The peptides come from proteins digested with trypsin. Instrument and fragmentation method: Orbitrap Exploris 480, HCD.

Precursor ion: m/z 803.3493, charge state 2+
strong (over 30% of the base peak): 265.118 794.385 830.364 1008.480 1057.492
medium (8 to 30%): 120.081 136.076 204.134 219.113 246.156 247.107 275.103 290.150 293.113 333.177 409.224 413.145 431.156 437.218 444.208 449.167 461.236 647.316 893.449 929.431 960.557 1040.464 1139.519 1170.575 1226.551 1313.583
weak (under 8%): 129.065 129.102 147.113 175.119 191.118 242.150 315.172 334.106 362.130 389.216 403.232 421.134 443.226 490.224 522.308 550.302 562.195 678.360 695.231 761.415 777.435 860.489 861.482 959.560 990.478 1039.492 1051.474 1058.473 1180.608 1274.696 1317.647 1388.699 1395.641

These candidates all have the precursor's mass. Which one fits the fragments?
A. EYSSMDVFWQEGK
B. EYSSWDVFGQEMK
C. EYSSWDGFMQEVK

Answer: A

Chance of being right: 0.99
Peaks accounted for:
a2	265.118
y6	794.385
y8	1008.480
y11	1313.583
y5	647.316
y9	1139.519
y10	1226.551
y4	461.236
y7	893.449
imm Y	136.076
b2	293.113
y2	204.134
imm F	120.081
b4-H2O	449.167
b2-H2O	275.103
y3	333.177
y4-NH3	444.208
b3-H2O	362.130
b6-H2O	695.231
y1-H2O	129.102
y4-H2O	443.226
y1	147.113
internal-SMD	334.106